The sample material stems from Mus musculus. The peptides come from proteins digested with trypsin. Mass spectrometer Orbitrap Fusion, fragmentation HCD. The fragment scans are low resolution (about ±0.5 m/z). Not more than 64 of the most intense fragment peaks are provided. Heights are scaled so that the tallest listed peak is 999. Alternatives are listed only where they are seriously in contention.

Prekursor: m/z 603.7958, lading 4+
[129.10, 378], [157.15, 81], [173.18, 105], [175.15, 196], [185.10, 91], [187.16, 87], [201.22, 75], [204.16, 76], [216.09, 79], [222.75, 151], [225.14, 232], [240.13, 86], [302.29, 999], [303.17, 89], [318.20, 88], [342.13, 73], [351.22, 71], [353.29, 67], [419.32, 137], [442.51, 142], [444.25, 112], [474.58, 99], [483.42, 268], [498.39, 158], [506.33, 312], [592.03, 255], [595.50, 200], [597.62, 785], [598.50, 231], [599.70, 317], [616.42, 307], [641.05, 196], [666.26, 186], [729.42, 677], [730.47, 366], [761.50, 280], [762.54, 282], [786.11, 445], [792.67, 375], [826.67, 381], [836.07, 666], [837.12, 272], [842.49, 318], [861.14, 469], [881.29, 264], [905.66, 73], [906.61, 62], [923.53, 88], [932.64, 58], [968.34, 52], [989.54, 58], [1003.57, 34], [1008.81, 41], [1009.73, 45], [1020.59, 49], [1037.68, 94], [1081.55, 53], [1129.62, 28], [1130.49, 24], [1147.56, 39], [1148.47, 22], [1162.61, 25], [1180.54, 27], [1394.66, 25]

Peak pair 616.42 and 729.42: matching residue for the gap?
The interval measures 113.00 and matches leucine or isoleucine (L/I), residue mass 113.08.

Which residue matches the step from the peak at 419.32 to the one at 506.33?
A residue mass of 87.03, that of serine (S), matches the observed gap of 87.01.

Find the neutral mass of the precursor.
2411.154 Da, where the mass equals 4 times (m/z − 1.00728).

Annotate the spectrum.
y(2)	204.16
y(3)	318.20
y(4)	419.32
y(5)	506.33
y(6)^2+	302.29
y(8)	761.50
y(11)	1147.56
y(15)^2+	786.11
b(4)	444.25
b(4)^2+	222.75
b(6)	616.42
b(7)	729.42
b(13)	1394.66
b(15)^2+	826.67
b(17)^2+	905.66
y(1)-H2O	129.10
y(2)-NH3	187.16
y(11)-H2O	1129.62
b(16)-H2O^2+	861.14
b(8) or y(16)^2+	842.49
b(7) M+1	730.47
y(11)-H2O M+1	1130.49
y(11) M+1	1148.47

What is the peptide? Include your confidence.
KTLTDGLLDGNHEQESAPSTNGK (99%)

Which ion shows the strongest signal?
m/z 302.29 is identified as y(6)^2+, representing the last 6 residues (PSTNGK), charge 2+.

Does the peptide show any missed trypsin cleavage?
Missed sites: 1, after K1.

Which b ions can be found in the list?
b4, b6, b7, b13, b15 and b17.